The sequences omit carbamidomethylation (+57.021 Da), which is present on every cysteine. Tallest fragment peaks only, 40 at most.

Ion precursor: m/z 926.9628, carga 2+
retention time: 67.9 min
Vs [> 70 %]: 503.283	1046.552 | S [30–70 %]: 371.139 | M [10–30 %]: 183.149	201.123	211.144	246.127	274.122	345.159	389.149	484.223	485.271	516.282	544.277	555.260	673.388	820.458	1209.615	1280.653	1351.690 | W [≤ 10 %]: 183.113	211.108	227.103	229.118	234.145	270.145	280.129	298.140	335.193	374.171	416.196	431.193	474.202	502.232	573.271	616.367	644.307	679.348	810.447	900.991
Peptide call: EVCLAAYPEFGLPATSK
How sure: 99%
PTMs: only the fixed ones; Formula: C84H129N19O26S; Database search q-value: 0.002; Precursor neutral mass: 1851.911 Da; Peptide ends: one end was not made by the enzyme; Order not fixed by the main ion series: E1-V2, P8-E9, P13-A14, S16-K17
Peak assignments:
y5: 503.283
y10: 1046.552
b3-H2O: 371.139
b3: 389.149
y11: 1209.615
CLA internal: 345.159
y12: 1280.653
CL-CO internal: 246.127
b4-H2O: 484.223
y8: 820.458
y13: 1351.690
LP internal: 211.144
y7: 673.388
CL internal: 274.122
a2: 201.123
y5-H2O: 485.271
b5-H2O: 555.260
PEFGL internal: 544.277
LP-CO internal: 183.149
y3: 335.193
b5: 573.271
CLAA internal: 416.196
PE internal: 227.103
b4: 502.232
b6: 644.307
y6: 616.367
PEF internal: 374.171
b2: 229.118
y2: 234.145
PEFG internal: 431.193
PAT internal: 270.145
b2-H2O: 211.108

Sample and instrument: The sample was digested using trypsin. Peptides were fragmented with HCD and the spectra were recorded on Orbitrap Exploris 480.